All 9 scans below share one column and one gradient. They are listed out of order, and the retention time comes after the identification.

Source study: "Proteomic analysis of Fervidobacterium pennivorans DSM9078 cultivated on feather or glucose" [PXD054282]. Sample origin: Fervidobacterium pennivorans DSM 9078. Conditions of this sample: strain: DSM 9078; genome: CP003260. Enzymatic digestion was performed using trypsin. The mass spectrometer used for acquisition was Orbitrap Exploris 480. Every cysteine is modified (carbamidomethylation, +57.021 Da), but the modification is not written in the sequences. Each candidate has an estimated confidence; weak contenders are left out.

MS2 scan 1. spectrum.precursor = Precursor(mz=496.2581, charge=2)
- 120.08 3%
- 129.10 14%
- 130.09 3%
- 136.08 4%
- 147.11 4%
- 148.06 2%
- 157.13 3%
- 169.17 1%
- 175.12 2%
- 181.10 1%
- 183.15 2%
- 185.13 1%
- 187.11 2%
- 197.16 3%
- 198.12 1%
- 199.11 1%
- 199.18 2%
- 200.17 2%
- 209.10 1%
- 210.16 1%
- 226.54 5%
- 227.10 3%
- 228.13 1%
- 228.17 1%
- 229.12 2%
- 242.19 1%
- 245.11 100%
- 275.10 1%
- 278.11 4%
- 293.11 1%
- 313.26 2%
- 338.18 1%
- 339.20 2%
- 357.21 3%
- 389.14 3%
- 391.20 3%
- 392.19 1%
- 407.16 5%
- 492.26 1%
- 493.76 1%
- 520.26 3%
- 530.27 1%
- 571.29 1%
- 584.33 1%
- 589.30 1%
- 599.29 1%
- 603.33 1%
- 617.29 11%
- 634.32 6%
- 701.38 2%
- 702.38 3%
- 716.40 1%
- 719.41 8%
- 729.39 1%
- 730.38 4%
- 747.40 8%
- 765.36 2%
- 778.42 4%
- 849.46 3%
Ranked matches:
1. KVEYNIPE [almost certain]
Fragment ions:
ion	m/z
y_1	148.06
y_2	245.11
b_2	228.17
b_3	357.21
b_5	634.32
b_6	747.40
y_2-H2O	227.10
b_2-H2O	210.16
b_3-H2O	339.20
b_5-NH3	617.29
b_6-H2O	729.39
b_6-NH3	730.38
a_2	200.17
a_6	719.41
NI internal	228.13
VE internal	229.12
EY-H2O internal	275.10
YN internal	278.11
EY internal	293.11
EYN-H2O internal	389.14
YNI internal	391.20
EYN internal	407.16
immonium Y	136.08
tR = 38.6 min

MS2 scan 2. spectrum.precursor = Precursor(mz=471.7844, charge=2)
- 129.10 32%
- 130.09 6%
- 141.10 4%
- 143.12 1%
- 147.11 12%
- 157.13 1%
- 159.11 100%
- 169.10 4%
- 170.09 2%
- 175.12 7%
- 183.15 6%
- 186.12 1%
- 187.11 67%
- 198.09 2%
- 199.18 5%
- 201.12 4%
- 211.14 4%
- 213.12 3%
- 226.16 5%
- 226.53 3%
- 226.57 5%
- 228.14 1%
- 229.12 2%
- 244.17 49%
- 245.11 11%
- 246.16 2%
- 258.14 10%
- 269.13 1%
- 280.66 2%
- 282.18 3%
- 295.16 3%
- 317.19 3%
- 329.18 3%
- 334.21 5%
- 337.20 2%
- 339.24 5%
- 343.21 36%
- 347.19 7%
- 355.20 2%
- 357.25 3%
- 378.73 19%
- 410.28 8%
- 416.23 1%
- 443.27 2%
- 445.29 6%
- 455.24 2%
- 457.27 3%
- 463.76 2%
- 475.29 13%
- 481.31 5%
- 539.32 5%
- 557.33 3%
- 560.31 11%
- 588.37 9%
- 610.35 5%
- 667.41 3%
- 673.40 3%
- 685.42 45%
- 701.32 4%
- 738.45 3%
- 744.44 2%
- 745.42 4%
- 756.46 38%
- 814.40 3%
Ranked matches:
1. SVAPIKAEK [almost certain]
Fragment ions:
ion	m/z
y_1	147.11
y_3	347.19
y_4	475.29
y_5	588.37
y_6	685.42
y_6²⁺	343.21
y_7	756.46
y_7²⁺	378.73
b_2	187.11
b_3	258.14
b_4	355.20
b_7	667.41
b_7²⁺	334.21
y_1-H2O	129.10
y_1-NH3	130.09
y_3-H2O	329.18
y_4-H2O	457.27
y_7-H2O	738.45
b_2-H2O	169.10
a_2	159.11
PI-CO internal	183.15
PI internal	211.14
API internal	282.18
PIK internal	339.24
APIK internal	410.28
PIKAE internal	539.32
tR = 16.5 min

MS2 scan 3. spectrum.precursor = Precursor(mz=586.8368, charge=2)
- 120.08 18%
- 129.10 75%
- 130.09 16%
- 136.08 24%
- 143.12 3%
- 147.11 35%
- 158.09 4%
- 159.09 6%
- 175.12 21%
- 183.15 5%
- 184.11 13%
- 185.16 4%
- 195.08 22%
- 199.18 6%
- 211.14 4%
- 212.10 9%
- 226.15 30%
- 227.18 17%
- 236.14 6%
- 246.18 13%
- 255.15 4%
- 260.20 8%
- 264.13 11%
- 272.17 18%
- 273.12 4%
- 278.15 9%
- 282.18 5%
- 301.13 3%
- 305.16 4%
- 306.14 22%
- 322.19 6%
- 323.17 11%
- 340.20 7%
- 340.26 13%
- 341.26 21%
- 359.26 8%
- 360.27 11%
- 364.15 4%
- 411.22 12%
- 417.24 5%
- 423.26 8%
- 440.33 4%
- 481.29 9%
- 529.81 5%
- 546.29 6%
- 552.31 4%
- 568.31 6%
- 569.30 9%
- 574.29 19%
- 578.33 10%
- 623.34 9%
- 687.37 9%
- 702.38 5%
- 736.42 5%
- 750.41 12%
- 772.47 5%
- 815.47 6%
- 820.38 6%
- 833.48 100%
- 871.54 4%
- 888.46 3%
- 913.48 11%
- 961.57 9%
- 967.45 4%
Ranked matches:
1. NPKPIAEYIK [almost certain]
Fragment ions:
ion	m/z
y_1	147.11
y_2	260.20
y_3	423.26
y_4	552.31
y_5	623.34
y_6	736.42
y_7	833.48
y_7²⁺	417.24
y_8	961.57
y_8²⁺	481.29
y_9²⁺	529.81
b_2	212.10
b_3	340.20
b_7	750.41
b_8	913.48
y_1-H2O	129.10
y_1-NH3	130.09
y_7-H2O	815.47
b_2-NH3	195.08
b_3-H2O	322.19
b_3-NH3	323.17
a_2	184.11
p-NH3²⁺	578.33
PI-CO internal	183.15
PI internal	211.14
PK internal	226.15
PIA internal	282.18
AEY internal	364.15
PIAE internal	411.22
PIAEY internal	574.29
PIAEYI internal	687.37
immonium Y	136.08
tR = 43.9 min

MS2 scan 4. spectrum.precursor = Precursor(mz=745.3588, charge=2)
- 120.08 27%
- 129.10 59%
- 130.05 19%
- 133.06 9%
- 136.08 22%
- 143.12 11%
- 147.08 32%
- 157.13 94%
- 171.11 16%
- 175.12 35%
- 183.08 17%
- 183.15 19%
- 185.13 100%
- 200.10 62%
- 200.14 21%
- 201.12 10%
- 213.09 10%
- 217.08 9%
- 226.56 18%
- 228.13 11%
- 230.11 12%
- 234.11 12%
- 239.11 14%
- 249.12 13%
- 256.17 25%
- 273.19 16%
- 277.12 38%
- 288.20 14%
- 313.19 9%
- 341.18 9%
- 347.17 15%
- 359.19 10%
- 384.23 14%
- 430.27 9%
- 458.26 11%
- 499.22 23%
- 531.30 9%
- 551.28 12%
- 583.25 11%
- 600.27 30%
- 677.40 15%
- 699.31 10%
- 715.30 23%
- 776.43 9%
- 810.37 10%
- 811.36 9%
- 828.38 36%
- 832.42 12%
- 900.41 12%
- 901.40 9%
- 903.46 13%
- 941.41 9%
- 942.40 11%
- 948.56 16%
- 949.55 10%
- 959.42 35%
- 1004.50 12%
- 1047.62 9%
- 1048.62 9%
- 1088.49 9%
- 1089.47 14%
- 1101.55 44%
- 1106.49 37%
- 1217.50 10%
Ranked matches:
1. ALAQFMLDTHTQN [highly likely]
Fragment ions:
ion	m/z
y_1	133.06
y_4	499.22
y_5	600.27
y_6	715.30
y_7	828.38
y_8	959.42
y_9	1106.49
b_2	185.13
b_3	256.17
b_4	384.23
b_5	531.30
y_5-NH3	583.25
y_7-H2O	810.37
y_7-NH3	811.36
y_8-H2O	941.41
y_8-NH3	942.40
y_9-H2O	1088.49
y_9-NH3	1089.47
a_2	157.13
AQ internal	200.10
DT internal	217.08
TQ internal	230.11
TH internal	239.11
LAQ internal	313.19
AQF internal	347.17
immonium F	120.08
tR = 67.8 min

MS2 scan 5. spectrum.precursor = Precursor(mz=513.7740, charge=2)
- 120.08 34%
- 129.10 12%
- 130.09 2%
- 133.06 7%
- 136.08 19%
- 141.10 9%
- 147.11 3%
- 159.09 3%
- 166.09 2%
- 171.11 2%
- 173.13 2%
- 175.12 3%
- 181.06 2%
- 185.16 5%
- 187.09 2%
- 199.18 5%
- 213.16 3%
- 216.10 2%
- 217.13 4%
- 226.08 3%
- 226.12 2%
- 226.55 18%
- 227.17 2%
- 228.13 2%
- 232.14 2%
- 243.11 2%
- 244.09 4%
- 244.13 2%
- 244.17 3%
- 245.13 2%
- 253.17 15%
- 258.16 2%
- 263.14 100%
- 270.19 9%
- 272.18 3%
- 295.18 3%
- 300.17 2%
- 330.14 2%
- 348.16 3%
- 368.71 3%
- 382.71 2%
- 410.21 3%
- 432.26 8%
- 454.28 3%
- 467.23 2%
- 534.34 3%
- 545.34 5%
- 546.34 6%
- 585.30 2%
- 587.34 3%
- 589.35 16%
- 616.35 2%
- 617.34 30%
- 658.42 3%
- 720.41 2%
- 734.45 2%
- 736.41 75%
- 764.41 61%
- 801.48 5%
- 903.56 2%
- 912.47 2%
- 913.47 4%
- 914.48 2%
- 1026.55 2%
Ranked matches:
1. LRPSYFPF [almost certain]
Fragment ions:
ion	m/z
y_1	166.09
y_2	263.14
y_3	410.21
b_2	270.19
b_4	454.28
b_5	617.34
b_6	764.41
b_6²⁺	382.71
y_2-H2O	245.13
b_2-NH3	253.17
b_5-H2O²⁺	300.17
a_5	589.35
a_6	736.41
PSY-H2O internal	330.14
PSY internal	348.16
immonium F	120.08
immonium Y	136.08
tR = 78.2 min

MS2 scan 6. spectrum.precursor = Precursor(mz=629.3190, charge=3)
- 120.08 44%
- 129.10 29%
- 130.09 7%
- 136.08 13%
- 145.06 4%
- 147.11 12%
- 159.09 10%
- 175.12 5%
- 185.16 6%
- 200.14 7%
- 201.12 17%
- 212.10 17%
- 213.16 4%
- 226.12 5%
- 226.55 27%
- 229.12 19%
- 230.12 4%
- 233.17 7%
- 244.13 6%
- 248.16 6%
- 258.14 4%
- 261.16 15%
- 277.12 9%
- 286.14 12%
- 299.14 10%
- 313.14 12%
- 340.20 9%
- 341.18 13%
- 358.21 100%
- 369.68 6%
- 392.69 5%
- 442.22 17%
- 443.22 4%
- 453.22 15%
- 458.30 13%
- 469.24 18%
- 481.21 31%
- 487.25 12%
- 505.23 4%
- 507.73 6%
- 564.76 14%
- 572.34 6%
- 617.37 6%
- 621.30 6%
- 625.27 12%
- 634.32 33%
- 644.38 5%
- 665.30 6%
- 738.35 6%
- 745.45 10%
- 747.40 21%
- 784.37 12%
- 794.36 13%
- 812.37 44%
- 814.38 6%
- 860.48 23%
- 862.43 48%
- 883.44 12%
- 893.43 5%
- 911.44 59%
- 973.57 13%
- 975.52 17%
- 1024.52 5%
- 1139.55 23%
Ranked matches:
1. GSQAHPSFVIDLFEPNK [almost certain]
Fragment ions:
ion	m/z
y_1	147.11
y_2	261.16
y_3	358.21
y_4	487.25
y_4²⁺	244.13
y_5	634.32
y_6	747.40
y_7	862.43
y_8	975.52
b_2	145.06
b_5	481.21
b_7	665.30
b_8	812.37
b_9	911.44
b_10	1024.52
b_11	1139.55
y_1-H2O	129.10
y_1-NH3	130.09
y_3-H2O	340.20
y_3-NH3	341.18
y_4-H2O	469.24
b_8-H2O	794.36
b_9-H2O	893.43
a_5	453.22
a_8	784.37
a_9	883.44
VI-CO internal	185.16
ID-CO internal	201.12
PN internal	212.10
VI internal	213.16
ID internal	229.12
FE internal	277.12
DLFE internal	505.23
immonium F	120.08
tR = 79.8 min

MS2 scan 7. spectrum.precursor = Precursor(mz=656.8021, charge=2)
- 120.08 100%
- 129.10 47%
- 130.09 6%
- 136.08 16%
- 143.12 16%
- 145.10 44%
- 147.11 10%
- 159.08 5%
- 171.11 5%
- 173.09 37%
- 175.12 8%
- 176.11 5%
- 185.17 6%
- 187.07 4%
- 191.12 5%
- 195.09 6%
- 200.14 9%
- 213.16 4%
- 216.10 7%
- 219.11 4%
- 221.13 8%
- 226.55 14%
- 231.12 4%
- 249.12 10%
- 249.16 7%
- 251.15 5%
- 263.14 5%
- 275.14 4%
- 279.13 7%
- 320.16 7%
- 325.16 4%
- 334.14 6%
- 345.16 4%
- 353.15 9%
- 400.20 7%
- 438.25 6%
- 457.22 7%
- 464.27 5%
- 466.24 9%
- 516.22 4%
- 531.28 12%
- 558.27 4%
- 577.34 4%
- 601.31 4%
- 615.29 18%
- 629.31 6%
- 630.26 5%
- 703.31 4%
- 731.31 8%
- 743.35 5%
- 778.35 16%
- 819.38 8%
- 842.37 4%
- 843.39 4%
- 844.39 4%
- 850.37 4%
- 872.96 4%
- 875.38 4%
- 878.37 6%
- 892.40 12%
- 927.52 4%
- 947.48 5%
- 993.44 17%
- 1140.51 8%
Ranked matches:
1. TAFTNYGTGHIM [almost certain]
Fragment ions:
ion	m/z
y_2	263.14
y_3	400.20
y_4	457.22
y_5	558.27
y_6	615.29
y_7	778.35
y_8	892.40
y_9	993.44
y_10	1140.51
b_2	173.09
b_3	320.16
a_2	145.10
GT internal	159.08
AF-CO internal	191.12
GH internal	195.09
TN internal	216.10
AF internal	219.11
FT-CO internal	221.13
FT internal	249.12
HI internal	251.15
GTGH internal	353.15
immonium F	120.08
immonium Y	136.08
tR = 57.0 min

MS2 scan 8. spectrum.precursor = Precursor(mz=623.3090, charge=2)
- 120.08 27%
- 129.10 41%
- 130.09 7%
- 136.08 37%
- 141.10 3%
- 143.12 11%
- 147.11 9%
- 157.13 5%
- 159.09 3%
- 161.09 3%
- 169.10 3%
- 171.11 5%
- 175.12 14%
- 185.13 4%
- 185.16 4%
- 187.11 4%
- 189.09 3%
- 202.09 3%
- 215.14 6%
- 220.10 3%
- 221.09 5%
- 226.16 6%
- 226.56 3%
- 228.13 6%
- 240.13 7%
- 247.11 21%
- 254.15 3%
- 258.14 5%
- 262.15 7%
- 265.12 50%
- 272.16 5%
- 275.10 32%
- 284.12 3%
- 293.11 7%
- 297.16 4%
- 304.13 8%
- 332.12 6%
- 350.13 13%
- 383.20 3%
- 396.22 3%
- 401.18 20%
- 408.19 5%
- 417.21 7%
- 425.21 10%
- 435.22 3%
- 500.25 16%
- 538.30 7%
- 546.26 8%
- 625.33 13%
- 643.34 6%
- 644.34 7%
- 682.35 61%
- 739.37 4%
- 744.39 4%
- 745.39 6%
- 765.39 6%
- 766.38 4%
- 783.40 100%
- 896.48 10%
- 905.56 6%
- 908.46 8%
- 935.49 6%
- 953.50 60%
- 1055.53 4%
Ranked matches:
1. EYGLTGSLYSR [almost certain]
Fragment ions:
ion	m/z
y_1	175.12
y_2	262.15
y_3	425.21
y_4	538.30
y_5	625.33
y_6	682.35
y_7	783.40
y_8	896.48
y_9	953.50
b_2	293.11
b_3	350.13
y_3-NH3	408.19
y_7-H2O	765.39
y_7-H2O²⁺	383.20
y_9-H2O	935.49
b_2-H2O	275.10
b_3-H2O	332.12
b_5-H2O	546.26
a_2	265.12
GL-CO internal	143.12
GL internal	171.11
LT internal	215.14
YG internal	221.09
GSL-H2O internal	240.13
GLT-H2O internal	254.15
GSL internal	258.14
GLT internal	272.16
YGLT internal	435.22
immonium Y	136.08
tR = 56.1 min

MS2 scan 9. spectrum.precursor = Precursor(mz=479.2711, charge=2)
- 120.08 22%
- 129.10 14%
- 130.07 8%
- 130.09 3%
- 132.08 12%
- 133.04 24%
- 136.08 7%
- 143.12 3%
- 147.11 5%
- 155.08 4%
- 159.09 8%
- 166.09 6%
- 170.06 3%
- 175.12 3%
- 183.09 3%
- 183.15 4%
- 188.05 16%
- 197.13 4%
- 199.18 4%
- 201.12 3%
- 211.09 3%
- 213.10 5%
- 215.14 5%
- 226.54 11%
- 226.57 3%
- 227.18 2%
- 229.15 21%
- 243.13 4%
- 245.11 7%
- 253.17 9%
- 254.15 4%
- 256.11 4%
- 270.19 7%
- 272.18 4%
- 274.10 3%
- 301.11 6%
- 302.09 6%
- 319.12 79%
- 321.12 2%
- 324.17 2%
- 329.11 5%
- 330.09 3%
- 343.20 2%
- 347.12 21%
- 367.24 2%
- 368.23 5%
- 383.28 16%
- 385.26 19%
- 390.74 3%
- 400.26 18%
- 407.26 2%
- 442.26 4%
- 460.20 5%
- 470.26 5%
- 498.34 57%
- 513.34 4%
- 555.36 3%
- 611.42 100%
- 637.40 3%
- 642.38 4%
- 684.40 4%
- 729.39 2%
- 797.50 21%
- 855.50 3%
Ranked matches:
1. CWILRPL [almost certain]
Fragment ions:
ion	m/z
y_2	229.15
y_3	385.26
y_4	498.34
y_5	611.42
y_6	797.50
b_2	347.12
b_3	460.20
b_5	729.39
y_3-NH3	368.23
y_6-NH3²⁺	390.74
b_2-H2O	329.11
a_1	133.04
a_2	319.12
p-H2O²⁺	470.26
IL-CO internal	199.18
IL internal	227.18
LR internal	270.19
ILR internal	383.28
immonium W	159.09
tR = 77.5 min